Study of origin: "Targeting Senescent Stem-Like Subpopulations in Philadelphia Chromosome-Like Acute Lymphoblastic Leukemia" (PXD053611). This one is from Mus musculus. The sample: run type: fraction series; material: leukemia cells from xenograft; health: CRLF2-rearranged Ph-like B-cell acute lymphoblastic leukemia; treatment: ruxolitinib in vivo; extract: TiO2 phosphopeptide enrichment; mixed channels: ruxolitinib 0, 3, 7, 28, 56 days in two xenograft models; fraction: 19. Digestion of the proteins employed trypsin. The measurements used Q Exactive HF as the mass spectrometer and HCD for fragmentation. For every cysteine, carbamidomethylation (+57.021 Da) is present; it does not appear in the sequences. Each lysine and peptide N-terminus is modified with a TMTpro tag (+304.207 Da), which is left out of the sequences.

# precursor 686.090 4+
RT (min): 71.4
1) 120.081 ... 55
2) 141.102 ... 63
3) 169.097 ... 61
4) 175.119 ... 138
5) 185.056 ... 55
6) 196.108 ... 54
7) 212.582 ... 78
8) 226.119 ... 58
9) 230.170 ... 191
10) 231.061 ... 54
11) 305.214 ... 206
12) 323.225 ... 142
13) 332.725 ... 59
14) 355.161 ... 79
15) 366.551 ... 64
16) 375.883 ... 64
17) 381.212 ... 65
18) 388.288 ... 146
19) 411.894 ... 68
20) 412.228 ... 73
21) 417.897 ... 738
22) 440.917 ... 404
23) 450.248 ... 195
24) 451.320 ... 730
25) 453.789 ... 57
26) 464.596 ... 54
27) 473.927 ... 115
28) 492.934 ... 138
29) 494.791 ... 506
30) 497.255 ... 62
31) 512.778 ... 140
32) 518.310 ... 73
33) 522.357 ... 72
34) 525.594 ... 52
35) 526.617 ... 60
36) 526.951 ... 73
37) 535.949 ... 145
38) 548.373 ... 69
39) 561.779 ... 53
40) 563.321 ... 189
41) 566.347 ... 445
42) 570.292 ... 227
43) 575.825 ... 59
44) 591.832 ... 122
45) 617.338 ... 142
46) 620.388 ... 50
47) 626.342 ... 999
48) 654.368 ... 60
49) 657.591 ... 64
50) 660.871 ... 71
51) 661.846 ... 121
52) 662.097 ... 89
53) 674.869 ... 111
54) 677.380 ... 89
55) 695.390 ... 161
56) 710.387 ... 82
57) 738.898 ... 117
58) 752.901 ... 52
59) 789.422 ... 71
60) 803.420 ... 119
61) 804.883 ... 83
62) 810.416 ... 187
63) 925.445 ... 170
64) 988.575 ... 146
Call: RILEGDHGS[+79.9663]PAGEIDDEDK 99%
Modified residues: phosphorylation on S9; Calculated mass: 2740.3202 Da; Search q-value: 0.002; Protein: Pericentriolar material 1 protein (Pcm1, Q9R0L6); Order not shown by the fragments: R1-D6, S9-G12, E13-I14
Peak identities: 626.34 [b9-98(2+)], 451.32 [y1], 494.79 [b6(2+)], 566.35 [y2], 305.21 [tag ion], 563.32 [b7(2+)], 810.42 [y4], 925.45 [y5], 695.39 [y3], 988.58 [b6], 591.83 [b8(2+)], 803.42 [b13-98(2+)], 738.90 [b12-98(2+)], 674.87 [b10-98(2+)], 677.38 [y3-18], 710.39 [b11-98(2+)], 355.16 [internal-PAGE], 375.88 [b7(3+)], 141.10 [internal-PA-28], 169.10 [internal-PA], 226.12 [internal-PAG], 231.06 [internal-DD], 525.59 [b12(3+)]